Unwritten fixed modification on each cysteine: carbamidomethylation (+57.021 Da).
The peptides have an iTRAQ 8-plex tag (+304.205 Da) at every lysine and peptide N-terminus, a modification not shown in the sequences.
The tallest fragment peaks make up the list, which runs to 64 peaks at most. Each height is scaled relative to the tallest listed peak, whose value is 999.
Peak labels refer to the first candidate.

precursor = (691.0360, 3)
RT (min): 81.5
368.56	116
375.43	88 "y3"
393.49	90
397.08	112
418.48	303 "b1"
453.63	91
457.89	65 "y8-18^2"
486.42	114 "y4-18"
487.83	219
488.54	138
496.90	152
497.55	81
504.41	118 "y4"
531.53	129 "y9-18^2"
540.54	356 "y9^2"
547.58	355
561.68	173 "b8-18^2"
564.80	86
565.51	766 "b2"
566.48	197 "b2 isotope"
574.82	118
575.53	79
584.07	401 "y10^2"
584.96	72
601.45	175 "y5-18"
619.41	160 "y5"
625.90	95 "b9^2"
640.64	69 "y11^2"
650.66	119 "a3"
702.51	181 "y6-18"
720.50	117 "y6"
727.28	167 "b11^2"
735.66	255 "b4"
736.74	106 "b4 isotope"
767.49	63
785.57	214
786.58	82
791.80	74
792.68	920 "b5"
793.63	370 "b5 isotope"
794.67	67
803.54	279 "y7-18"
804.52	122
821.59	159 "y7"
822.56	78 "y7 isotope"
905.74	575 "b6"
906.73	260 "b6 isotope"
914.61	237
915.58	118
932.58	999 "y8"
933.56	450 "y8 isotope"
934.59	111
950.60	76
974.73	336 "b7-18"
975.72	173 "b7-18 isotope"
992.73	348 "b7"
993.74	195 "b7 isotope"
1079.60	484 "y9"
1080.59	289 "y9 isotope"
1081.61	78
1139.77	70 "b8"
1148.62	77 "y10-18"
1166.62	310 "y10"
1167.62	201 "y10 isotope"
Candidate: LFIGGLSFE[-18.0106]TTDESLR
Conf.: 0.40
Not ruled out: LFIGGLSFET[-18.0106]TDESLR, 0.15; LFIGGLSFETT[-18.0106]DESLR, 0.15; LFIGGLSFETTDE[-18.0106]SLR, 0.05; none of these, 0.25

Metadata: Sampled organism(s): Rattus rattus. The sample: material: INS-1E insulinoma cells; strain: INS-1E. The protein sample was treated with trypsin for digestion. Instrument = LTQ Orbitrap Velos; fragmentation = CID. Fragment tolerance: 0.5 m/z.